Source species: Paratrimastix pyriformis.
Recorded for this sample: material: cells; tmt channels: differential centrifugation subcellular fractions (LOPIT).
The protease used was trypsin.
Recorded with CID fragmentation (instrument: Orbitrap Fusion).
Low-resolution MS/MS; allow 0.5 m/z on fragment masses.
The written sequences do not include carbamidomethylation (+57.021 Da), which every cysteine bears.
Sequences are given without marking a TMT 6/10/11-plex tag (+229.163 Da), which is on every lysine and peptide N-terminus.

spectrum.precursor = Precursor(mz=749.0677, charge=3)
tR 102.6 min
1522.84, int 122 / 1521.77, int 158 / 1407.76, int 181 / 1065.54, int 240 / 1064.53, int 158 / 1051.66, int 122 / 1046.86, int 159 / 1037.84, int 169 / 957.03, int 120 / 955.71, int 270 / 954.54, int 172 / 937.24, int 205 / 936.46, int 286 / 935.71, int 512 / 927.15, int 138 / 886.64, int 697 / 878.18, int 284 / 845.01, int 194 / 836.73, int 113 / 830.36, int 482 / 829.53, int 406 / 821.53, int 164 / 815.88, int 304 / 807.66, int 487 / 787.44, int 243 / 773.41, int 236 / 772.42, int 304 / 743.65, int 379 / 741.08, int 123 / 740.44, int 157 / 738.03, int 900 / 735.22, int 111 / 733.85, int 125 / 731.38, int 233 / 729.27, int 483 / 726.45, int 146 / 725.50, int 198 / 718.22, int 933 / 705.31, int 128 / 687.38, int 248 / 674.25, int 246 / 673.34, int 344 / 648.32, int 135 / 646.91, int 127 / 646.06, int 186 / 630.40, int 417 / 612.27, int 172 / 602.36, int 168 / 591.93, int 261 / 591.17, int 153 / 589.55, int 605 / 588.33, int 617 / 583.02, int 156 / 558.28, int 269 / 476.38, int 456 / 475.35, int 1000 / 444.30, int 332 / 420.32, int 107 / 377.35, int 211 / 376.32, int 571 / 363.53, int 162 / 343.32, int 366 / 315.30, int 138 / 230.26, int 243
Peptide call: GGVDDVYENIDNHLVK (prob. 0.99)
Calculated monoisotopic mass: 2244.1792 Da
Cleavages seen: 10 of 15
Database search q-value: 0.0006
Source protein: Dynein heavy chain 2 (PAPYR_7518, A0ABQ8UCZ1)
Protein's organism: Paratrimastix pyriformis
Observed mass: 2244.181 Da
Order not fixed by the main ion series: G1-D4, Y7-E8, N9-I10
Peak identities: y1 = 376.32 | y2 = 475.35 | y3 = 588.33 | y4 = 725.50 | y4^2 = 363.53 | y5^2 = 420.32 | y6 = 954.54 | b4 = 558.28 | b5 = 673.34 | b6 = 772.42 | b8 = 1064.53 | b13^2 = 829.53 | b15^2 = 935.71 | y5-H2O = 821.53 | y6-H2O = 936.46